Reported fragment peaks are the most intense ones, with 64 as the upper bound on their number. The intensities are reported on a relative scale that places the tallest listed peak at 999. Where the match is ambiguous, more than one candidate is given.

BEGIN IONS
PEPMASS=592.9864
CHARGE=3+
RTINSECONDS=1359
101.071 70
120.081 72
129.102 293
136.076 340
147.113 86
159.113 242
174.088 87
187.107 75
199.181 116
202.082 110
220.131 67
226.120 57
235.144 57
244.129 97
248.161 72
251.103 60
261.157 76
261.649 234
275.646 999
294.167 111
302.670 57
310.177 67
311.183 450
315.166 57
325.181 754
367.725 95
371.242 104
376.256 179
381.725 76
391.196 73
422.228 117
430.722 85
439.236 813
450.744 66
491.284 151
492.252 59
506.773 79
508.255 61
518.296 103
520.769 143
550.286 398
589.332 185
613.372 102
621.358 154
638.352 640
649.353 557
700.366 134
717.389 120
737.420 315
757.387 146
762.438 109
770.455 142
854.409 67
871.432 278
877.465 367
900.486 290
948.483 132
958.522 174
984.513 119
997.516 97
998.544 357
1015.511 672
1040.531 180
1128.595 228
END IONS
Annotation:
| m/z | ion |
|---|---|
| 147.113 | y1 |
| 248.161 | y2 |
| 376.256 | y3 |
| 491.284 | y4 |
| 638.352 | y5 |
| 737.420 | y6 |
| 900.486 | y7 |
| 450.744 | y7²⁺ |
| 1015.511 | y8 |
| 508.255 | y8²⁺ |
| 1128.595 | y9 |
| 294.167 | b2 |
| 422.228 | b3 |
| 550.286 | b4 |
| 275.646 | b4²⁺ |
| 649.353 | b5 |
| 325.181 | b5²⁺ |
| 762.438 | b6 |
| 381.725 | b6²⁺ |
| 877.465 | b7 |
| 439.236 | b7²⁺ |
| 1040.531 | b8 |
| 520.769 | b8²⁺ |
| 129.102 | y1-H2O |
| 430.722 | b7-NH3²⁺ |
| 621.358 | a5 |
| 244.129 | internal DK |
| 391.196 | internal FDK |
| 101.071 | immonium Q |
| 120.081 | immonium F |
| 136.076 | immonium Y |
Possible peptides:
- RHQQVIDYVFDKTK - 99%
Modifications: none | Theoretical neutral mass: 1775.9319 Da | Mass error: +3.1 ppm | Intensity explained: 67% | Bonds covered: 12 of 13 | Protein: oxoglutarate dehydrogenase (succinyl-transferring) (Celly_1820, F0RC09) | Protein positions: 903-916 | Protein's organism: Cellulophaga lytica | Neutral mass: 1775.937 Da | Order not shown by the fragments: R1-H2
Further peaks fit a co-eluting peptide: NSLNGGYGIYK [z=2] - b2 202.082, y2 310.177, b3 315.166, y6 700.366, y7 757.387, y8 871.432, y9 984.513

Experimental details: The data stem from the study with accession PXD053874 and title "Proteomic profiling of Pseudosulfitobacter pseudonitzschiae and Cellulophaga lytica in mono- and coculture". Species in the dataset: Cellulophaga lytica and Pseudosulfitobacter pseudonitzschiae. Sample details: material: cells from agar colonies; medium: RMAR agar (1.2% agar). Digestion of the proteins employed trypsin. Spectra were recorded on Orbitrap Exploris 480 using HCD fragmentation.